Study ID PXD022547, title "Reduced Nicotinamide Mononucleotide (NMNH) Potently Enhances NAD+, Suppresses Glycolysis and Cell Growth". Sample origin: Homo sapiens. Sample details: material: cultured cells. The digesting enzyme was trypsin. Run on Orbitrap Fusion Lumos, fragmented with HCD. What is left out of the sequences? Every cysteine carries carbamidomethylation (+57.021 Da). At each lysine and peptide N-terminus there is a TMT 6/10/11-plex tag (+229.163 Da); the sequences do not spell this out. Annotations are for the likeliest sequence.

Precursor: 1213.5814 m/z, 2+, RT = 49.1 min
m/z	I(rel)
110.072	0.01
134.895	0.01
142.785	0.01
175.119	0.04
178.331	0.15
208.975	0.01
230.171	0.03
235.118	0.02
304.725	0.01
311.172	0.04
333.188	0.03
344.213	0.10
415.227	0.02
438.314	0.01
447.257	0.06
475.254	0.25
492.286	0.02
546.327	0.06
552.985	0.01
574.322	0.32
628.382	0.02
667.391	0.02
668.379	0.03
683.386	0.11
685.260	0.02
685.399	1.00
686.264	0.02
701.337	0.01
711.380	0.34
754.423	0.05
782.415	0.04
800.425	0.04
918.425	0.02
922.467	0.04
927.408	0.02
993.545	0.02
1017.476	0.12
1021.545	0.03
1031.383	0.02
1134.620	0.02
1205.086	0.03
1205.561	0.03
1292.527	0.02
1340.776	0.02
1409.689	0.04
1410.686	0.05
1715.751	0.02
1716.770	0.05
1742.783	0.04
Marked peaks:
* 175.119 = y1
* 333.188 = y3
* 628.382 = y6
* 685.399 = y7
* 800.425 = y8
* 1017.476 = y10
* 1292.527 = y12
* 344.213 = b1
* 475.254 = b2
* 574.322 = b3
* 711.380 = b4
* 1021.545 = b7
* 1134.620 = b8
* 1409.689 = b10
* 415.227 = y4-NH3
* 667.391 = y7-H2O
* 668.379 = y7-NH3
* 782.415 = y8-H2O
* 447.257 = a2
* 546.327 = a3
* 683.386 = a4
* 993.545 = a7
* 235.118 = int. HP
* 311.172 = int. PNV
* 110.072 = imm H
* 230.171 = cleaved tag
* 1410.686 = b10 isotope
Candidate: NMVHPNVICDGCN[Deamidated]GPVVGTR (0.99)
Modifications: deamidation on N13 | Monoisotopic mass: 2425.1504 Da | Precursor error: -0.9 ppm | Share of listed intensity explained: 82% | Backbone bonds with an ion: 12 of 19 | Protein match: Sequestosome-1 (SQSTM1, Q13501) | Organism: Homo sapiens | Neutral mass: 2425.148 Da